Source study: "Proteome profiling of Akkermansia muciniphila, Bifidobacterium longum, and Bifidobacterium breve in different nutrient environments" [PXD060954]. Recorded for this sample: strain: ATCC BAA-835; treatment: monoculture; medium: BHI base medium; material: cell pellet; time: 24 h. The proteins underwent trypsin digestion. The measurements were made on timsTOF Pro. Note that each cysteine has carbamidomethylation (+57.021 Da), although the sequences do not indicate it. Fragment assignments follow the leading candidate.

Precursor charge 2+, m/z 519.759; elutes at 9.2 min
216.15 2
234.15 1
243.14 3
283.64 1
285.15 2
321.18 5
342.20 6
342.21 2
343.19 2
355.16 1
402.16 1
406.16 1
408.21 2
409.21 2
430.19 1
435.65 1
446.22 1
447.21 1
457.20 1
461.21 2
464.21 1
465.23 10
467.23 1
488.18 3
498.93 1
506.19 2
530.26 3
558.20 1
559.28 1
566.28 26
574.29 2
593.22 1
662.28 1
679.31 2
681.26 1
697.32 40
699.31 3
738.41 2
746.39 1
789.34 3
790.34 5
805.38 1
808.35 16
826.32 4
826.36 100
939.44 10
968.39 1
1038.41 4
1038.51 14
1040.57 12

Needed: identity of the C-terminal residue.
Lysine (K)

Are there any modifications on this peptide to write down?
No, none.

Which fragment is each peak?
234.15 [y(2)]; 321.18 [y(3)]; 408.21 [y(4)]; 465.23 [y(5)]; 566.28 [y(6)]; 283.64 [y(6) 2+]; 697.32 [y(7)]; 826.36 [y(8)]; 939.44 [y(9)]; 342.20 [b(3)]; 574.29 [b(5)]; 805.38 [b(8)]; 447.21 [y(5)-H2O]; 679.31 [y(7)-H2O]; 808.35 [y(8)-H2O]; 1038.51 [precursor]

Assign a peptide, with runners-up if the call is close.
VIEMTGSSSK
Estimated confidence: confident

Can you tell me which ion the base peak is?
Ion: y(8). m/z: 826.36. Corresponds to the last 8 residues (EMTGSSSK), charge 1+.

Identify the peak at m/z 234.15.
m/z 234.15: y(2), the last 2 residues (SK), charge 1+.

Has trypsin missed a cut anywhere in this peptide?
It has none.

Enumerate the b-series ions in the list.
b3, b5 and b8.